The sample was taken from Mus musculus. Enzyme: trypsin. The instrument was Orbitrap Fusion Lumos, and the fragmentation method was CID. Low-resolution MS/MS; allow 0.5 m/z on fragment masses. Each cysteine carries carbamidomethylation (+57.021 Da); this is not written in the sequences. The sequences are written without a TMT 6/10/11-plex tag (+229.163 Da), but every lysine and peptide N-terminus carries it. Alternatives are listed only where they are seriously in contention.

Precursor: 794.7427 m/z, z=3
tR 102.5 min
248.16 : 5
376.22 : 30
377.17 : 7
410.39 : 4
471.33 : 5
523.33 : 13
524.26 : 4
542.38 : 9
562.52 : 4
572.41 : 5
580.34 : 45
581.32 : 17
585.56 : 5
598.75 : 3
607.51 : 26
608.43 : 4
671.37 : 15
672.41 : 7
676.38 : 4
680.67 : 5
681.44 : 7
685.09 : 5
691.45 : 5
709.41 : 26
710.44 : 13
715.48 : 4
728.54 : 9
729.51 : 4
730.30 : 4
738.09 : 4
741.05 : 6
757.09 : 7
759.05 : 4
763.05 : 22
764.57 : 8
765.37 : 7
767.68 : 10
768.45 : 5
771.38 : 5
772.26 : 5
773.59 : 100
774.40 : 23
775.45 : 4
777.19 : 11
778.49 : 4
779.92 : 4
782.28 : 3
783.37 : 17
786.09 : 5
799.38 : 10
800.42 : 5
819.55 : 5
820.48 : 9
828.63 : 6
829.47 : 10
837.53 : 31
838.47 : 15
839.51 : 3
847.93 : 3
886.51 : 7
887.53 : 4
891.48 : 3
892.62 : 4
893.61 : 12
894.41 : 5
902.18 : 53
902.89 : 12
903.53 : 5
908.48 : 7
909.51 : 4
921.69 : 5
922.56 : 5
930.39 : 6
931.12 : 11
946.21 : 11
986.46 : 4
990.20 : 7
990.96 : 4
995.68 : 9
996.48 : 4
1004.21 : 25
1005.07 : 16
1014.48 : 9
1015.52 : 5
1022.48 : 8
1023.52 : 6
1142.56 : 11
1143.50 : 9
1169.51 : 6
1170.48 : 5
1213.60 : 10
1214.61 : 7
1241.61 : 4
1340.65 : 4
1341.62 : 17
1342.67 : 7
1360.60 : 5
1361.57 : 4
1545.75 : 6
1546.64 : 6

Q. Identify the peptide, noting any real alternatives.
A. QLAEGASQQAM[Oxidation]NAQEGFK [99%]

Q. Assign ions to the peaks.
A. y1 at 376.22; y2 at 523.33; y3 at 580.34; y4 at 709.41; y6 at 908.48; y7 at 1022.48; y8 at 1169.51; b2 at 471.33; b3 at 542.38; b4 at 671.37; b5 at 728.54; b6 at 799.38; b7 at 886.51; b8 at 1014.48; b9 at 1142.56; b10 at 1213.60; b10++ at 607.51; b11 at 1360.60; b13 at 1545.75; b13++ at 773.59; b15++ at 902.18; b16++ at 930.39; y4-H2O at 691.45; y5-NH3 at 820.48; y6-NH3 at 891.48; y12-H2O++ at 783.37; y5 or b14++ at 837.53; b17++ or y17-H2O++ at 1004.21; y1 isotope at 377.17; y3 isotope at 581.32; b4 isotope at 672.41; y4 isotope at 710.44; b5 isotope at 729.51; b6 isotope at 800.42; b7 isotope at 887.53; y6 isotope at 909.51; b8 isotope at 1015.52; y7 isotope at 1023.52; b9 isotope at 1143.50; y8 isotope at 1170.48; b10 isotope at 1214.61; b11 isotope at 1361.57; b13 isotope at 1546.64

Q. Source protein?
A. Laminin subunit beta-3 (Lamb3, Q61087), residues 1058 to 1075.

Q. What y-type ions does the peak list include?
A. y1, y2, y3, y4, y6, y7 and y8.

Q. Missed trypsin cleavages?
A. None.

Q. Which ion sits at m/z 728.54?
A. What appears at m/z 728.54 is b5, namely the first 5 residues (QLAEG), charge 1+.